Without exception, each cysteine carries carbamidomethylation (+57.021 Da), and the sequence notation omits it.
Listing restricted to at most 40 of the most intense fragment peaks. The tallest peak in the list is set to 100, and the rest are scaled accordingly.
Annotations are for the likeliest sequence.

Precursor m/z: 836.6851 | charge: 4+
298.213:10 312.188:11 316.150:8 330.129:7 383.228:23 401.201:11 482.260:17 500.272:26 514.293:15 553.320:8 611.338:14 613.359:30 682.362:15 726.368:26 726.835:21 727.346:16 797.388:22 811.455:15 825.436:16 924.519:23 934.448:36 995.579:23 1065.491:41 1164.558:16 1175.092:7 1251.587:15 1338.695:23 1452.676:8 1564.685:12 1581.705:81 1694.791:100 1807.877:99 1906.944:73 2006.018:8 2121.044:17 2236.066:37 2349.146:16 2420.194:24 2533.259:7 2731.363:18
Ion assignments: {"y5+": 553.320, "y6+ +E": 682.362, "y7+ +D": 797.388, "y8+ +H": 934.448, "y9+ +M": 1065.491, "y10+ +V": 1164.558, "y11+ +S": 1251.587, "y13+ +NS": 1452.676, "y13++": 726.835, "y14+ +E": 1581.705, "y15+ +L": 1694.791, "y16+ +I": 1807.877, "y17+ +V": 1906.944, "y18+ +V": 2006.018, "y19+ +D": 2121.044, "y20+ +D": 2236.066, "y21+ +I": 2349.146, "y22+ +A": 2420.194, "y23+ +L": 2533.259, "y25+ +PT": 2731.363, "b3+ +LAI": 298.213, "b5+ +SE": 514.293, "b6+ +V": 613.359, "b8+ +PT": 811.455, "b10+ +LA": 995.579, "y14-NH3+": 1564.685, "internal SEV": 316.150, "internal DDV": 330.129, "internal PTLA": 383.228, "internal AISE": 401.201, "internal PTLAID": 611.338}
Likeliest peptide: LAISEVPTLAIDDVVILENSSVMHDEAVAHR
Confidence: 0.99
Precursor mass error: -0.5 ppm
Explained intensity: 83%
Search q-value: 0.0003
Protein match: DNA-directed RNA polymerase subunit Rpo3 (rpoD, A0A060HFP5)
Taxon: Nitrososphaera viennensis

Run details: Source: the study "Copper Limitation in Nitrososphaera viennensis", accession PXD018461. Species sampled: Nitrososphaera viennensis EN76. Biomass filtered, bead-beating lysis, TRIzol protein extraction, methanol/acetone wash, in-solution Lys-C/trypsin digestion, desalting; 0.5 µg peptides on EASY-Spray C18, label-free DDA HCD on Q Exactive Plus. Recorded for this sample: strain: EN76; material: cells; treatment: copper limitation (TETA chelator); time: 13 days; extract: TRIzol protein extract. Digestion of the proteins employed trypsin. Measured on Q Exactive Plus. These are deconvoluted peaks, so an ion of higher charge, the precursor included, can appear at its 1+ m/z.